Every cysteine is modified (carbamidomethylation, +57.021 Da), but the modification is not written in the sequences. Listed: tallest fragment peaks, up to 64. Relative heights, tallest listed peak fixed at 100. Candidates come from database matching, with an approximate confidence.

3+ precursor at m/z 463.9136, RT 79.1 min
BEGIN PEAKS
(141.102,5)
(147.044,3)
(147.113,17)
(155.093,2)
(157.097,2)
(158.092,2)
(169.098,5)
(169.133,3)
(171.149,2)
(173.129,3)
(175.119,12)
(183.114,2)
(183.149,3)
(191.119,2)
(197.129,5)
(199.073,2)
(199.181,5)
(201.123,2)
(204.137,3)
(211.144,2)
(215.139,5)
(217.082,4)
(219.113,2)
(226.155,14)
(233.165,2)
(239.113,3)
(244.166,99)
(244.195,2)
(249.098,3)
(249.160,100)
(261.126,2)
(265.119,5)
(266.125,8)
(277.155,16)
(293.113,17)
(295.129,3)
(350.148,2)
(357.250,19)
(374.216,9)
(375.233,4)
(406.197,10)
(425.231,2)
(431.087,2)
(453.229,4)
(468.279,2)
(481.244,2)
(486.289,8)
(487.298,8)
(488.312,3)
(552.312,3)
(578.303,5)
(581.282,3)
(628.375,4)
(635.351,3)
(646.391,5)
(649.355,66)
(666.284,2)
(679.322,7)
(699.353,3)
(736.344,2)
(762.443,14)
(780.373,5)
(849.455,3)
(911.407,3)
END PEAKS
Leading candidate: HQPFAYGTLTVR (90%)
Mods: none; Formula: C64H96N18O17; Theoretical neutral mass: 1388.7201 Da; Error: -0.8 ppm; Intensity explained: 8%; Cleavages seen: 6 of 11; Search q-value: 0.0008; Protein: 4'-phosphopantetheine phosphatase (Pank4, Q923S8); Measured neutral mass: 1388.719 Da
Peak identities:
BEGIN PEAKS
(141.102,5) (none)
(147.044,3) (none)
(147.113,17) (none)
(155.093,2) (none)
(157.097,2) (none)
(158.092,2) (y1-NH3)
(169.098,5) (none)
(169.133,3) (none)
(171.149,2) (none)
(173.129,3) (none)
(175.119,12) (y1)
(183.114,2) (none)
(183.149,3) (none)
(191.119,2) (none)
(197.129,5) (none)
(199.073,2) (none)
(199.181,5) (none)
(201.123,2) (none)
(204.137,3) (none)
(211.144,2) (none)
(215.139,5) (none)
(217.082,4) (none)
(219.113,2) (none)
(226.155,14) (none)
(233.165,2) (none)
(239.113,3) (none)
(244.166,99) (none)
(244.195,2) (none)
(249.098,3) (b2-NH3)
(249.160,100) (none)
(261.126,2) (none)
(265.119,5) (none)
(266.125,8) (b2)
(277.155,16) (none)
(293.113,17) (none)
(295.129,3) (none)
(350.148,2) (none)
(357.250,19) (none)
(374.216,9) (none)
(375.233,4) (y3)
(406.197,10) (none)
(425.231,2) (none)
(431.087,2) (none)
(453.229,4) (none)
(468.279,2) (none)
(481.244,2) (none)
(486.289,8) (none)
(487.298,8) (none)
(488.312,3) (y4)
(552.312,3) (none)
(578.303,5) (none)
(581.282,3) (b5)
(628.375,4) (y6-H2O)
(635.351,3) (none)
(646.391,5) (y6)
(649.355,66) (none)
(666.284,2) (none)
(679.322,7) (none)
(699.353,3) (none)
(736.344,2) (none)
(762.443,14) (none)
(780.373,5) (none)
(849.455,3) (none)
(911.407,3) (none)
END PEAKS

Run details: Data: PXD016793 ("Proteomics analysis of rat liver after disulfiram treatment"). The sample was prepared from Rattus norvegicus. Recorded for this sample: strain: Sprague-Dawley; material: liver; treatment: none (standard diet alone); dose: 0 mg/kg body weight; medium: standard diet; time: 12 weeks. The protein sample was treated with trypsin for digestion. Instrument used: Q Exactive. Fragmentation used: HCD.